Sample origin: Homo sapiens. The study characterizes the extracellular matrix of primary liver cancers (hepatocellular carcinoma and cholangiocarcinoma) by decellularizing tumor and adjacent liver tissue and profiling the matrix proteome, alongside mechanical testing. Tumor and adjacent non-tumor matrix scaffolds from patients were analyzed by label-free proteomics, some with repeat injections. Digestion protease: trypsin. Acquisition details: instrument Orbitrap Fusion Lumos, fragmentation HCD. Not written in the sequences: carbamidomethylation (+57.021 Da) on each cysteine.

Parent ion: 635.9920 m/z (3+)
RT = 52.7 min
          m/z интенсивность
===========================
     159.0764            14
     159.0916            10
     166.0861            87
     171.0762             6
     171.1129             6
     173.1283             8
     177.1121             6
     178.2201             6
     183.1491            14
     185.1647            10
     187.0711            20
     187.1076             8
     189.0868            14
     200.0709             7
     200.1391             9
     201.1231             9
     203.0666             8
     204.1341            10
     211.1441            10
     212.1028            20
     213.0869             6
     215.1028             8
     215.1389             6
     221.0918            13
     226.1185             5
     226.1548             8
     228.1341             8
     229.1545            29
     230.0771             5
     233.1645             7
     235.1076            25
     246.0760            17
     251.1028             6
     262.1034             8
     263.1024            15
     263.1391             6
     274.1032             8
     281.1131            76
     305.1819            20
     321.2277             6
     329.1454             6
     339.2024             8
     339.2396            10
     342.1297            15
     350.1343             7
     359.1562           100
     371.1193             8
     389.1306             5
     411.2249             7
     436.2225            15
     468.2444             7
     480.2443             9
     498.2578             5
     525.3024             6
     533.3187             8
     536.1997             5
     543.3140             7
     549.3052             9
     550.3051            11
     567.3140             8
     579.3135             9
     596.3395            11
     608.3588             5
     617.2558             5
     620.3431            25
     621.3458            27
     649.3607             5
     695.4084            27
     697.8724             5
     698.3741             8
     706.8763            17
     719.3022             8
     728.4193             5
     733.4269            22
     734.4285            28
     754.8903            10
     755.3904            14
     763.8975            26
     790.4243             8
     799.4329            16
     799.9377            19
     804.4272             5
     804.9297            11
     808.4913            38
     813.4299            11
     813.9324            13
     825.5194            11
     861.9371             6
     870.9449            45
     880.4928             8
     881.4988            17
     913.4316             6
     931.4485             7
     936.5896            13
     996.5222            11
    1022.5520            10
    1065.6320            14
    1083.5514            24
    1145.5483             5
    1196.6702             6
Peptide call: KPIQEVLKEMTDGGVDF (0.99)
PTMs: none; Monoisotopic mass: 1904.9554 Da; Bond coverage: 13 of 16; Precursor neutral mass: 1904.954 Da; Cleavage: one end was not made by the enzyme; Order not shown by the fragments: K1-P2, Q4-E5
Marked peaks: 166.0861 -> y1; 226.1548 -> b2; 230.0771 -> DGG internal; 263.1024 -> y2-H2O; 274.1032 -> TDG internal; 281.1131 -> y2; 321.2277 -> b3-H2O; 329.1454 -> DGGV internal; 339.2024 -> b6-H2O++; 339.2396 -> b3; 468.2444 -> PIQE internal; 533.3187 -> b9++; 567.3140 -> PIQEV internal; 579.3135 -> b5-NH3; 596.3395 -> b5; 649.3607 -> b11++; 695.4084 -> b6; 697.8724 -> b12-H2O++; 698.3741 -> b12-H2O++ isotope; 706.8763 -> b12++; 754.8903 -> b14-H2O++; 755.3904 -> b14-NH3++; 763.8975 -> b14++; 804.4272 -> b15-H2O++; 808.4913 -> b7; 813.4299 -> b15++; 813.9324 -> b15++ isotope; 861.9371 -> b16-H2O++; 870.9449 -> b16++; 936.5896 -> b8; 1065.6320 -> b9; 1196.6702 -> b10